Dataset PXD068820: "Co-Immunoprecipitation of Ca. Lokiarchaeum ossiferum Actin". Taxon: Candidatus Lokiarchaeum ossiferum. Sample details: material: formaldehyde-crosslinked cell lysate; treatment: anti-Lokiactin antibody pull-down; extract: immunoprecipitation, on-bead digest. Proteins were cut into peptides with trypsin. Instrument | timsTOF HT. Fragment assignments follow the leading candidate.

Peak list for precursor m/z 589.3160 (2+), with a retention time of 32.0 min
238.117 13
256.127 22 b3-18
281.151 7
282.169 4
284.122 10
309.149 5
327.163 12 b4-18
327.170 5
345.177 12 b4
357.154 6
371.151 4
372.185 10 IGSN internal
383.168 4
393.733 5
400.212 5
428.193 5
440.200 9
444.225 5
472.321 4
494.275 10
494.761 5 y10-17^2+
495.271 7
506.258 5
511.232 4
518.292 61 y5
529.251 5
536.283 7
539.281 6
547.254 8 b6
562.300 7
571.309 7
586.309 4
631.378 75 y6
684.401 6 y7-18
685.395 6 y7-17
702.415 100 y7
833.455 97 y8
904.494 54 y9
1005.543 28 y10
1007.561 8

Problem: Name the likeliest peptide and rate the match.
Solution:
- ATTAMAIGSNIK - 0.99

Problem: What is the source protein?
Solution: Crotonobetainyl-CoA reductase (NEF87_003131, A0ABY6HW85), residues 427 to 438.

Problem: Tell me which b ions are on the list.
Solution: b4 and b6.

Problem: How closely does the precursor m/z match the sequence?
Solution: Against the calculated m/z of 589.3159, the error is +0.2 ppm.